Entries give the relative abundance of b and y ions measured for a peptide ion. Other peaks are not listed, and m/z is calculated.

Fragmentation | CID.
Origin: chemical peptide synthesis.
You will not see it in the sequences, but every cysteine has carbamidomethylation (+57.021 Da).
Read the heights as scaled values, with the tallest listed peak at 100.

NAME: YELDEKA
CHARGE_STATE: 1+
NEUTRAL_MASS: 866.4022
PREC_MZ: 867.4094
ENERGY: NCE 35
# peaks
293.1132:27 = b2
347.1925:22 = y3
406.1973:14 = b3
462.2195:16 = y4
521.2242:28 = b4
575.3035:83 = y5
650.2668:100 = b5
704.3461:8 = y6
778.3618:64 = b6

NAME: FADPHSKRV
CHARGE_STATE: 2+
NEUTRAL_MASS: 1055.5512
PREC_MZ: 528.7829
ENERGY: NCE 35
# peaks
219.1128:5 = b2
274.1874:2 = y2
313.6903:12 = y5++
334.1397:14 = b3
362.2166:100 = y6++
402.2823:3 = y3
419.7301:10 = y7++
455.2487:5 = y8++
470.2434:6 = b8++
489.3144:14 = y4
568.2514:2 = b5
626.3733:3 = y5
655.2834:1 = b6
723.4260:27 = y6
783.3784:1 = b7
838.4530:3 = y7

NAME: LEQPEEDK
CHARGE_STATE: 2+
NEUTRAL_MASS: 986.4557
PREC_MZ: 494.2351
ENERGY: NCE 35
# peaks
147.1128:1 = y1
243.1339:45 = b2
260.6161:2 = y4++
262.1397:9 = y2
309.1425:2 = y5++
371.1925:32 = b3
373.1718:15 = y6++
391.1823:4 = y3
437.6931:14 = y7++
468.2453:6 = b4
520.2249:5 = y4
597.2878:4 = b5
617.2777:100 = y5
726.3304:7 = b6
745.3363:94 = y6
841.3574:3 = b7
874.3788:8 = y7

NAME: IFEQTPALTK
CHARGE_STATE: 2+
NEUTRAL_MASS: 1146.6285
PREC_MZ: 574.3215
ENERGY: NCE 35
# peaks
248.1605:7 = y2
261.1598:41 = b2
315.6947:3 = y6++
361.2445:4 = y3
390.2024:14 = b3
432.2816:2 = y4
444.2453:14 = y8++
518.2609:48 = b4
529.3344:40 = y5
619.3086:11 = b5
630.3821:31 = y6
716.3614:4 = b6
758.4407:34 = y7
787.3985:1 = b7
887.4833:100 = y8
900.4825:9 = b8
1001.5302:7 = b9
1034.5516:7 = y9

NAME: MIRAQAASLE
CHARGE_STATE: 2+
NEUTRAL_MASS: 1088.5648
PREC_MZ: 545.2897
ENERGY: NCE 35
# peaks
245.1318:4 = b2
261.1445:28 = y2
336.1865:1 = b6++
348.1765:26 = y3
371.7051:4 = b7++
401.2329:15 = b3
415.2211:21 = b8++
419.2137:19 = y4
423.2274:2 = y8++
472.2701:100 = b4
479.7694:6 = y9++
490.2508:24 = y5
600.3286:28 = b5
618.3093:5 = y6
671.3657:26 = b6
689.3464:9 = y7
742.4028:84 = b7
829.4349:80 = b8
845.4476:16 = y8
942.5189:56 = b9
958.5316:2 = y9

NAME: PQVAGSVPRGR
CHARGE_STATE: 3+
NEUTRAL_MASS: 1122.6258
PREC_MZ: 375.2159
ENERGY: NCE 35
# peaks
226.1186:24 = b2
325.1870:7 = b3
364.7117:9 = y7++
400.2303:46 = y8++
449.7645:100 = y9++
485.2943:1 = y4
513.7938:30 = y10++

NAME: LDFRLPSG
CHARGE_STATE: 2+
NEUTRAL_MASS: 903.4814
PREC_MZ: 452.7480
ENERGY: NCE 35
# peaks
229.1183:39 = b2
260.1241:30 = y3
265.1583:2 = y5++
338.6925:4 = y6++
371.7159:30 = b6++
373.2082:14 = y4
376.1867:3 = b3
396.2060:8 = y7++
415.2320:61 = b7++
529.3093:12 = y5
532.2878:9 = b4
645.3719:44 = b5
676.3777:100 = y6
791.4046:20 = y7

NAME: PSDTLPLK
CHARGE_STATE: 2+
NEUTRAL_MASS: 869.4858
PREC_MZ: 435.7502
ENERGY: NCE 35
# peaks
147.1128:15 = y1
185.0921:22 = b2
260.1969:6 = y2
286.1943:1 = y5++
300.1190:25 = b3
357.2496:54 = y3
387.2238:6 = y7++
401.1667:9 = b4
470.3337:13 = y4
514.2507:24 = b5
571.3813:29 = y5
611.3035:6 = b6
686.4083:86 = y6
724.3876:11 = b7
773.4404:100 = y7

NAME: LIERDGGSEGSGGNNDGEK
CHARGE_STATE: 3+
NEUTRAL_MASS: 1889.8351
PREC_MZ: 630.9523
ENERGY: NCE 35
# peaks
227.1754:12 = b2
333.1768:12 = y3
338.6485:2 = y6++
367.1592:2 = y7++
395.6699:14 = y8++
414.7141:5 = b8++
439.1859:28 = y9++
448.2038:9 = y4
467.6967:40 = y10++
479.2354:36 = b9++
507.7462:31 = b10++
512.3191:5 = b4
532.2180:10 = y11++
551.2622:38 = b11++
562.2467:22 = y5
575.7340:5 = y12++
579.7729:40 = b12++
604.2447:3 = y13++
608.2836:21 = b13++
665.3051:9 = b14++
676.2897:21 = y6
684.3675:3 = b6
690.2689:2 = y15++
722.3266:7 = b15++
733.3111:64 = y7
741.3890:9 = b7
768.3195:9 = y16++
779.8400:12 = b16++
790.3326:95 = y8
808.3508:3 = b17++
828.4210:17 = b8
832.8408:100 = y17++
872.8721:22 = b18++
877.3646:24 = y9
889.3828:7 = y18++
934.3861:31 = y10
957.4636:41 = b9
1014.4850:16 = b10
1101.5171:7 = b11

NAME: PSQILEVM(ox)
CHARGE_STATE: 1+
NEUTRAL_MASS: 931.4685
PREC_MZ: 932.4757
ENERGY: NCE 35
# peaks
313.1506:9 = b3
426.2347:15 = b4
507.2483:7 = y4
539.3188:22 = b5
620.3324:4 = y5
668.3614:56 = b6
748.3909:3 = y6
767.4298:100 = b7

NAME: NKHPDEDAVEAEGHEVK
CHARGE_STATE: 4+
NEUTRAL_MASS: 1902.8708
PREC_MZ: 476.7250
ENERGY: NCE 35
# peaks
147.1128:3 = y1
243.1452:3 = b2
246.1812:15 = y2
256.6450:2 = y4++
279.4560:2 = b7+++
285.1557:9 = y5++
296.6455:11 = b5++
333.1698:2 = y9+++
349.6770:4 = y6++
356.8488:3 = y10+++
361.1668:3 = b6++
375.2238:2 = y3
379.1720:2 = b10+++
380.2041:13 = b3
385.1956:22 = y7++
402.8510:1 = b11+++
418.6803:5 = b7++
445.8652:4 = b12+++
449.7169:9 = y8++
454.1989:18 = b8++
464.8724:3 = b13+++
499.2511:8 = y9++
503.7331:25 = b9++
508.8986:100 = y14+++
510.5587:6 = b14+++
512.2827:6 = y4
534.7697:8 = y10++
553.5729:41 = b15+++
554.5849:11 = y15+++
568.2543:26 = b10++
569.3042:24 = y5
586.5957:3 = b16+++
592.2838:11 = b5
597.2832:6 = y16+++
603.7729:15 = b11++
656.8044:9 = y12++
668.2942:3 = b12++
696.8049:1 = b13++
698.3468:12 = y6
714.3179:4 = y13++
762.8442:5 = y14++
765.3344:2 = b14++
769.3839:12 = y7
829.8557:3 = b15++
831.3737:2 = y15++
898.4265:5 = y8
907.3904:3 = b8

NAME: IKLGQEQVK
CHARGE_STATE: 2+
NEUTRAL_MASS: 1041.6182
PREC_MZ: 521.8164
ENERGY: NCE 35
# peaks
242.1863:15 = b2
246.1812:1 = y2
252.1448:1 = y4++
270.6788:4 = b5++
355.2704:7 = b3
374.2398:2 = y3
465.2744:35 = y8++
503.2824:7 = y4
540.3504:1 = b5
631.3409:3 = y5
669.3930:3 = b6
688.3624:32 = y6
797.4516:2 = b7
801.4465:100 = y7
896.5200:11 = b8

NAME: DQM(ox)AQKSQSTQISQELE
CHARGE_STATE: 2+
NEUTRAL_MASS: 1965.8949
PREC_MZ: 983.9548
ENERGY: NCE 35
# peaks
390.1871:3 = y3
391.1282:4 = b3
462.1653:4 = b4
518.2457:7 = y4
590.2239:10 = b5
605.2777:25 = y5
681.8195:4 = b12++
718.3618:21 = y6
725.3356:4 = b13++
753.3757:1 = y13++
788.8943:4 = y14++
789.3649:8 = b14++
805.3509:8 = b7
846.4203:24 = y7
853.8862:76 = b15++
862.4120:13 = y15++
910.4282:100 = b16++
926.4413:7 = y16++
933.4095:54 = b8
947.4680:14 = y8
1020.4415:17 = b9
1034.5000:23 = y9
1121.4891:20 = b10
1162.5586:7 = y10
1249.5907:36 = y11
1362.6318:81 = b12
1377.6857:8 = y12
1449.6638:14 = b13
1505.7441:3 = y13
1576.7812:5 = y14
1577.7224:14 = b14
1706.7650:2 = b15

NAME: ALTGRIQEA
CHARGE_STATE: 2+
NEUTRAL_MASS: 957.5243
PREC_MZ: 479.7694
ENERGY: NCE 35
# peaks
185.1284:20 = b2
219.0975:11 = y2
286.1761:8 = b3
343.1976:5 = b4
347.1561:6 = y3
370.7243:6 = b7++
387.7089:61 = y7++
435.2456:100 = b8++
444.2509:8 = y8++
460.2402:5 = y4
499.2987:7 = b5
612.3828:12 = b6
616.3413:2 = y5
673.3628:17 = y6
740.4413:47 = b7
774.4105:75 = y7
869.4839:3 = b8